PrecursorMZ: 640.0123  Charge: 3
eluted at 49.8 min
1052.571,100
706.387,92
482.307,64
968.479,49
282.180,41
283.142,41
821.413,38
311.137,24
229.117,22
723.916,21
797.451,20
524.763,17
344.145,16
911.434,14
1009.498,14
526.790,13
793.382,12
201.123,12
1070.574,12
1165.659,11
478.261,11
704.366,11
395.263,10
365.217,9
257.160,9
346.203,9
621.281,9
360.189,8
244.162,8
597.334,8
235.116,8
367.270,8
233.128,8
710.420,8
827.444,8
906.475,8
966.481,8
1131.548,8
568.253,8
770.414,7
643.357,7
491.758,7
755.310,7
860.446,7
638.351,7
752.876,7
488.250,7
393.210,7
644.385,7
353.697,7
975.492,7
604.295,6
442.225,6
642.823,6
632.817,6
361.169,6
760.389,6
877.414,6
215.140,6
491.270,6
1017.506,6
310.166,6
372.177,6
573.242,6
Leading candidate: DIDQPALIPHIAEASSLK, very likely
PTMs: none | Chemical formula: C85H140N22O28 | Monoisotopic mass: 1917.0207 Da | Matched intensity: 31% | Backbone bonds with an ion: 6 of 17 | Observed mass: 1917.015 Da | Stretches of unproven order: D1-I2, P5-L7, H10-K18
Annotated peaks:
a2	201.12
b2	229.12
int. PAL	282.18
b3	344.15
int. PALI	395.26
y9++	478.26
y10++	526.79
y14++	723.92
b16-NH3++	821.41
y10	1052.57
y11	1165.66

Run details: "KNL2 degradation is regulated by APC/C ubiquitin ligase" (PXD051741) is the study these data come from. Organism(s): Arabidopsis thaliana. Recorded for this sample: extract: IgG bead affinity purification, in-gel tryptic digest. The digesting enzyme was trypsin. MS used: maXis.